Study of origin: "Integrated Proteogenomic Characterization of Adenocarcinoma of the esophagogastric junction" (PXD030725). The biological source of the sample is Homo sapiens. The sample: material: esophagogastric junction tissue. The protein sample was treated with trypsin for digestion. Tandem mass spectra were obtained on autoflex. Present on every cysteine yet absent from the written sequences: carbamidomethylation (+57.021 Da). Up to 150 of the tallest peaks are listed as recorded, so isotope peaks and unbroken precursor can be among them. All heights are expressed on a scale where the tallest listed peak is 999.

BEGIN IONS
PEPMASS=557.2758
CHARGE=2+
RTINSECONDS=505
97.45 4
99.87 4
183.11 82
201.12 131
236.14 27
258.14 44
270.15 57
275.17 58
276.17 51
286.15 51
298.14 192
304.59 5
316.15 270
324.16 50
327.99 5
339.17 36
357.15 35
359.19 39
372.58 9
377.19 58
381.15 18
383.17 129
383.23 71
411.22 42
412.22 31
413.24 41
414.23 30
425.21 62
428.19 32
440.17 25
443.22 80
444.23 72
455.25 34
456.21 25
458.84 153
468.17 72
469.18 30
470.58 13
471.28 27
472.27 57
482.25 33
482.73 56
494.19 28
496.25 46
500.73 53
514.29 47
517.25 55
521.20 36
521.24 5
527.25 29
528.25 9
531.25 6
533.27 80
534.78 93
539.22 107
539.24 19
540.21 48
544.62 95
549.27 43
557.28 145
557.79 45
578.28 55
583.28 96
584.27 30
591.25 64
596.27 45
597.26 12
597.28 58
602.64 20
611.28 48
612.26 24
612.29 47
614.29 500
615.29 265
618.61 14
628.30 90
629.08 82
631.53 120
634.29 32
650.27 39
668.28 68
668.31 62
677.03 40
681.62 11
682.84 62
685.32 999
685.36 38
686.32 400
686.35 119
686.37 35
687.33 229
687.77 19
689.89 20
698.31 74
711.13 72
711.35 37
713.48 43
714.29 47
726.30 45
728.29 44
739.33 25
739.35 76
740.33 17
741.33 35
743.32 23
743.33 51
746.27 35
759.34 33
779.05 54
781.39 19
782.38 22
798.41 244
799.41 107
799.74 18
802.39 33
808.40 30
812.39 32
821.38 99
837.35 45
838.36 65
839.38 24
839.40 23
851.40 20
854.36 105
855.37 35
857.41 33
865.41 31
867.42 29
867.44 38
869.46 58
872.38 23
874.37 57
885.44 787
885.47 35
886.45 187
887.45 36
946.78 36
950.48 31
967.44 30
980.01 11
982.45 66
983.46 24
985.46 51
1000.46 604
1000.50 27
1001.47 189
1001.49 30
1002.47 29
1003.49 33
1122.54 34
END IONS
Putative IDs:
* LDSLASDHQK (0.99)
Mods: none | Intensity explained: 48% | Bonds covered: 8 of 9 | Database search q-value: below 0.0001 | Protein match: CAP-Gly domain-containing linker protein 2 (CLIP2, Q9UDT6) | Position in protein: 617-626 | Organism: Homo sapiens | Observed mass: 1112.537 Da | Order not fixed by the main ion series: D7-H8
Peaks accounted for: 201.12 (a2); 275.17 (y2); 298.14 (b3-H2O); 316.15 (b3); 381.15 (int(DHQ)); 411.22 (b4-H2O); 443.22 (y8++); 482.25 (b5-H2O); 500.73 (y9++); 527.25 (y4); 528.25 (y4 M+1); 557.28 (p++); 596.27 (y5-H2O); 597.26 (y5-NH3); 614.29 (y5); 615.29 (y5 M+1); 685.32 (y6); 798.41 (y7); 799.41 (y7 M+1); 821.38 (b8-H2O); 839.38 (b8); 867.44 (y8-H2O); 885.44 (y8); 886.45 (y8 M+1); 887.45 (y8 M+2); 967.44 (b9); 982.45 (y9-H2O); 983.46 (y9-H2O M+1); 1000.46 (y9); 1001.47 (y9 M+1); 1002.47 (y9 M+2)